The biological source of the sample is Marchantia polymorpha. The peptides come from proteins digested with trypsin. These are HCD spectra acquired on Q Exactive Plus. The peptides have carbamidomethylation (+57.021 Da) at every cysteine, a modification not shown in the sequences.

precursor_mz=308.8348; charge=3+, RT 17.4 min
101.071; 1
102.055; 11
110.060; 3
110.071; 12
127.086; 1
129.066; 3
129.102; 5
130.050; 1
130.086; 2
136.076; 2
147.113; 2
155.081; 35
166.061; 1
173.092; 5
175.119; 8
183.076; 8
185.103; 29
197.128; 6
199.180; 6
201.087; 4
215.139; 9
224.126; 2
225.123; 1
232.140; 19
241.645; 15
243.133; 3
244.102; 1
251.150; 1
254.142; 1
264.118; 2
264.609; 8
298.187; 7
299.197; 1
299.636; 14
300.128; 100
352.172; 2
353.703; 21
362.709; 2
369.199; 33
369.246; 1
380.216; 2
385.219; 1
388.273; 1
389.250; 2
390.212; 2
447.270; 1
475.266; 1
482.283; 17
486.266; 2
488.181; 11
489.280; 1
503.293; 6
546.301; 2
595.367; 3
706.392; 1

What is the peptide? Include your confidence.
EAEIIHGR (very strong, 99%)

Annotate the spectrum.
175.12: y1; 232.14: y2; 369.20: y3; 185.10: y3++; 482.28: y4; 241.65: y4++; 595.37: y5; 298.19: y5++; 362.71: y6++; 201.09: b2; 352.17: y3-NH3; 706.39: y6-H2O; 353.70: y6-H2O++; 183.08: b2-H2O; 102.06: a1; 173.09: a2; 215.14: EI-CO internal; 225.12: EI-H2O internal; 243.13: EI internal; 251.15: IH internal; 110.07: Imm-H